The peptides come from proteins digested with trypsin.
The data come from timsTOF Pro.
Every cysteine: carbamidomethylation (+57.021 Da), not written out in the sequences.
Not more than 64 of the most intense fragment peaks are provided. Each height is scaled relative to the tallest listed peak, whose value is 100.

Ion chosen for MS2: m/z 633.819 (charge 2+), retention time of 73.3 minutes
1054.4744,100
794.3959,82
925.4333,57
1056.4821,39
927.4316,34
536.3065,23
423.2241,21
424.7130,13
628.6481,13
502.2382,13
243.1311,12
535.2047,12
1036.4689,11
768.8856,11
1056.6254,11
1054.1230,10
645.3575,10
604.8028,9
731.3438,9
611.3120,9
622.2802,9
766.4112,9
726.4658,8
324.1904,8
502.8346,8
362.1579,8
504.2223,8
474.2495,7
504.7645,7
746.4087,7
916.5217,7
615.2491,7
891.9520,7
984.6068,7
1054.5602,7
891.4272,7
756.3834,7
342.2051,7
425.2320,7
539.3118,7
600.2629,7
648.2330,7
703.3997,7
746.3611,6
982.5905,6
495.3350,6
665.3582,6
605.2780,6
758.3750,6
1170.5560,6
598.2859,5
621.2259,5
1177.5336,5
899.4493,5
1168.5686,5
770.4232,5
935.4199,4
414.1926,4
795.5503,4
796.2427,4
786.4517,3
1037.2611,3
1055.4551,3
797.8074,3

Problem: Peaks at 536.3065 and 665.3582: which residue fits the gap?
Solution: That is a gap of 129.0517, so it matches glutamate (E) (residue mass 129.0426).

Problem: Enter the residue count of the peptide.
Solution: It has 10 residues.

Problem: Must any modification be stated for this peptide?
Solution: None.

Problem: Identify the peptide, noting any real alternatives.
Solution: VLEMEELFEK
Assignment confidence: high

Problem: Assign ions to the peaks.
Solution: {"b3-18": 324.1904, "b3": 342.2051, "y3": 423.2241, "y4": 536.3065, "y5": 665.3582, "y6": 794.3959, "y7": 925.4333, "y8-18": 1036.4689, "y8": 1054.4744}

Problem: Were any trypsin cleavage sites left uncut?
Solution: Zero missed sites.

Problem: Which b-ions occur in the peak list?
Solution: b3.